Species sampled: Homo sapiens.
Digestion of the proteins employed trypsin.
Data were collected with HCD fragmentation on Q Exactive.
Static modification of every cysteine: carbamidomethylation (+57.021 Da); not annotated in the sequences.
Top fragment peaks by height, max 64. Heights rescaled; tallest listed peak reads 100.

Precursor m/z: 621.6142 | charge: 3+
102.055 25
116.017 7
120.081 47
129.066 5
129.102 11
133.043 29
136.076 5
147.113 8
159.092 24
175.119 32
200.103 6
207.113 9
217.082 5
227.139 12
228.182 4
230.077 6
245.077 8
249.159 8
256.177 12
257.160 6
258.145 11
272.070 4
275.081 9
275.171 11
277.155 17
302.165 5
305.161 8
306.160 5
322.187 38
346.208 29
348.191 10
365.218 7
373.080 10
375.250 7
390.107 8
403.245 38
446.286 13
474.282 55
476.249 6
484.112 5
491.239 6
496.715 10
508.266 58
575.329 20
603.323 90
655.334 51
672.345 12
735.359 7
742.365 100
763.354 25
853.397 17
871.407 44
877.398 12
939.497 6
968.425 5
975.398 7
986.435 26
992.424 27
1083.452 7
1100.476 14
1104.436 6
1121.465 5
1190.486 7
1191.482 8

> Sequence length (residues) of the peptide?
Peptide length = 14 residues.

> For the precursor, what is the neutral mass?
Neutral mass = 3 × (m/z − 1.00728) = 1861.821 Da.

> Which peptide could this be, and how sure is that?
RVFAECNDESFWFR
Conf.: 99%

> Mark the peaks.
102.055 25 imm. E
116.017 7 n/a
120.081 47 b2-17^2
129.066 5 n/a
129.102 11 n/a
133.043 29 imm. C(cam)
136.076 5 n/a
147.113 8 n/a
159.092 24 imm. W
175.119 32 y1
200.103 6 n/a
207.113 9 n/a
217.082 5 int(ES)
227.139 12 n/a
228.182 4 a2
230.077 6 int(ND)
245.077 8 int(DE)
249.159 8 n/a
256.177 12 b2
257.160 6 n/a
258.145 11 n/a
272.070 4 n/a
275.081 9 int(CN)
275.171 11 n/a
277.155 17 n/a
302.165 5 b5^2
305.161 8 y2-17
306.160 5 n/a
322.187 38 y2
346.208 29 n/a
348.191 10 n/a
365.218 7 n/a
373.080 10 n/a
375.250 7 a3
390.107 8 int(CND)
403.245 38 b3
446.286 13 a4
474.282 55 b4
476.249 6 n/a
484.112 5 n/a
491.239 6 y3-17
496.715 10 b8^2
508.266 58 y3
575.329 20 a5
603.323 90 b5
655.334 51 y4
672.345 12 n/a
735.359 7 a6
742.365 100 y5
763.354 25 b6
853.397 17 y6-18
871.407 44 y6
877.398 12 b7
939.497 6 n/a
968.425 5 y7-18
975.398 7 b8-17
986.435 26 y7
992.424 27 b8
1083.452 7 y8-17
1100.476 14 y8
1104.436 6 b9-17
1121.465 5 b9
1190.486 7 b10-18
1191.482 8 b10-17

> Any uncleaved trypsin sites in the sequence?
Count: 1. Location: after R1.

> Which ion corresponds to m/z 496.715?
That's b8^2 at m/z 496.715, in other words the first 8 residues (RVFAECND), charge 2+.

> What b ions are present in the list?
b2, b3, b4, b5, b6, b7, b8 and b9.

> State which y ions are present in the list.
y1, y2, y3, y4, y5, y6, y7 and y8.